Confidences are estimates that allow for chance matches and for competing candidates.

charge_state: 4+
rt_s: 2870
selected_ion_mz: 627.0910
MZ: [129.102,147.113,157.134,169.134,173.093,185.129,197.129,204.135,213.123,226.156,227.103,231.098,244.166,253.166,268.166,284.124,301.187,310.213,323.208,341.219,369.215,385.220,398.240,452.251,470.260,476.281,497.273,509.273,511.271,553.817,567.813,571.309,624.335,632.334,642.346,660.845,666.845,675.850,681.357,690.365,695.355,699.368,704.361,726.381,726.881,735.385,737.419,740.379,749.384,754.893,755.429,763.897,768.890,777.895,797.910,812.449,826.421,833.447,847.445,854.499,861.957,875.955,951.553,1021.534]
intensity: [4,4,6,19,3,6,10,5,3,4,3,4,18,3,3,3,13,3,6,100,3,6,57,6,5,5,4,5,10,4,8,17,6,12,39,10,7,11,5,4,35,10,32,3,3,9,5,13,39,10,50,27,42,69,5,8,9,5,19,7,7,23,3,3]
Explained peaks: y1 +K 147.11, y2 +P 244.17, y3 +P 341.22, y4 +E 470.26, y5 +T 571.31, y6 +A 642.35, y7 +L 755.43, y8 +V 854.50, y9 +P 951.55, y9++ 476.28, b3 +LRD 385.22, b7 1021.53, b7++ 511.27, b8++ +L 567.81, b9++ +E 632.33, b10++ +G 660.85, b11++ +S 704.36, b12++ +F 777.90, b13++ +P 826.42, b14++ +V 875.96, y1-H2O 129.10, y2-H2O 226.16, y3-H2O 323.21, y4-H2O 452.25, y6-H2O 624.34, y7-H2O 737.42, y7-H2O++ 369.22, b2-NH3 253.17, b11-H2O++ 695.36, b12-H2O++ 768.89, int. LA-CO 157.13, int. PV-CO 169.13, int. AT 173.09, int. LA 185.13, int. PV 197.13, int. EP 227.10, int. TE 231.10, int. PVL 310.21
Possible identities:
  LRDK[+57.0215]QWHLEGSFPVLATEPPK	40%
  LRDKQWH[+57.0215]LEGSFPVLATEPPK	30%
  other	30%
Same sequence; the site is what is uncertain.

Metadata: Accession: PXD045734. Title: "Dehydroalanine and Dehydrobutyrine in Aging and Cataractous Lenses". Biological source: Homo sapiens. Conditions of this sample: material: lens fiber cells; extract: urea-insoluble fraction; lens region: inner nucleus. Protein digestion was performed with trypsin. Instrument: Q Exactive, HCD.